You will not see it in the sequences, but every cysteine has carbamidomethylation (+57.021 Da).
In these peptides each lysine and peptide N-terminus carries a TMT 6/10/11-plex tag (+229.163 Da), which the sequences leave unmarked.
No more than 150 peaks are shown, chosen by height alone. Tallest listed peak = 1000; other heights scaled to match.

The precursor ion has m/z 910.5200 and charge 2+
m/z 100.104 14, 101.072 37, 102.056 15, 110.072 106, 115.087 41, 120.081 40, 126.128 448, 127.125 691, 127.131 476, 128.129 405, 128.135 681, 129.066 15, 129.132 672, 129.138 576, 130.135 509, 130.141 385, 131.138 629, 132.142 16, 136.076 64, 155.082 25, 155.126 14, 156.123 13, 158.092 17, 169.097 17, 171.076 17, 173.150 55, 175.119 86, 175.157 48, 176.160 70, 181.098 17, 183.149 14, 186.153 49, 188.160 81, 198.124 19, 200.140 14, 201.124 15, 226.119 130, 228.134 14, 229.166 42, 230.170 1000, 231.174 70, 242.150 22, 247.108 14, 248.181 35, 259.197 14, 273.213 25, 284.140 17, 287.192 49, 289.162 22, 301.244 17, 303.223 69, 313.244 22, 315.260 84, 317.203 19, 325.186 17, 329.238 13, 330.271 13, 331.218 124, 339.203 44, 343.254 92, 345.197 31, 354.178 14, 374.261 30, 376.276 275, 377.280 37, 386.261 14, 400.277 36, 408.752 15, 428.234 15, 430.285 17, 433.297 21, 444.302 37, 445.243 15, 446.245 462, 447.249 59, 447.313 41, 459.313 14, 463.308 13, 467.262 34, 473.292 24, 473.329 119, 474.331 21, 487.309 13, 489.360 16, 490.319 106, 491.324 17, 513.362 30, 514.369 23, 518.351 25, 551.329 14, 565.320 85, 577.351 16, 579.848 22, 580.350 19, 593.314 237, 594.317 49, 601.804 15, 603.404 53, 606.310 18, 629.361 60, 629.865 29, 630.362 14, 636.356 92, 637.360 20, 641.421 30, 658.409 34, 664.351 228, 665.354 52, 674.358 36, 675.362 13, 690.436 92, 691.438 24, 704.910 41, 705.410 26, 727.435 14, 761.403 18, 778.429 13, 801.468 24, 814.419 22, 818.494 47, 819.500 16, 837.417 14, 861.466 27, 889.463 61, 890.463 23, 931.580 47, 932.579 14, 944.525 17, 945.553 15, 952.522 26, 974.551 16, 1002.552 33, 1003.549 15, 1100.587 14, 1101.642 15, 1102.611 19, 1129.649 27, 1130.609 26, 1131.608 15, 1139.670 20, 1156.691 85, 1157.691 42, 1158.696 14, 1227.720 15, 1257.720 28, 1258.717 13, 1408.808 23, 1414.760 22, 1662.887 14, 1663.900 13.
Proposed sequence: TDFAPQLQSLNK
Posterior probability: 99%
Alternative assignments: n/a
Elemental formula: C76[13C]8H136N18[15N]2O24
Monoisotopic mass: 1819.0245 Da
Share of listed intensity explained: 78%
Bond coverage: 11 of 11
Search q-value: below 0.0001
Precursor neutral mass: 1819.025 Da
Order not fixed by the main ion series: none
Peak assignments: 101.07 (imm Q), 120.08 (imm F), 126.13 (reporter), 127.13 (reporter), 127.13 (reporter), 128.13 (reporter), 128.14 (reporter), 129.13 (reporter), 129.14 (reporter), 130.14 (reporter), 130.14 (reporter), 131.14 (reporter), 132.14 (reporter 13C), 230.17 (cleaved tag), 231.17 (cleaved tag 13C), 303.22 (a(1)+), 331.22 (b(1)+), 339.20 (PQL internal), 376.28 (y(1)+), 377.28 (y(1)+ 13C), 428.23 (b(2)-H2O+), 446.25 (b(2)+), 447.25 (b(2)+ 13C), 467.26 (PQLQ internal), 473.29 (y(2)-NH3+), 490.32 (y(2)+), 491.32 (y(2)+ 13C), 565.32 (a(3)+), 593.31 (b(3)+), 594.32 (b(3)+ 13C), 603.40 (y(3)+), 636.36 (a(4)+), 637.36 (a(4)+ 13C), 664.35 (b(4)+), 665.35 (b(4)+ 13C), 690.44 (y(4)+), 691.44 (y(4)+ 13C), 761.40 (b(5)+), 801.47 (y(5)-NH3+), 818.49 (y(5)+), 819.50 (y(5)+ 13C), 861.47 (a(6)+), 889.46 (b(6)+), 890.46 (b(6)+ 13C), 931.58 (y(6)+), 932.58 (y(6)+ 13C), 974.55 (a(7)+), 1002.55 (b(7)+), 1003.55 (b(7)+ 13C), 1102.61 (a(8)+), 1130.61 (b(8)+), 1131.61 (b(8)+ 13C), 1139.67 (y(8)-NH3+), 1156.69 (y(8)+), 1157.69 (y(8)+ 13C), 1158.70 (y(8)+ 13C2), 1227.72 (y(9)+)

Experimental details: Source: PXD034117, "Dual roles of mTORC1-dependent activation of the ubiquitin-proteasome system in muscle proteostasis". Material from Mus musculus was analysed. Experimental condition: material: skeletal muscle. Peptides were produced with trypsin as the protease. Source instrument: Q Exactive HF.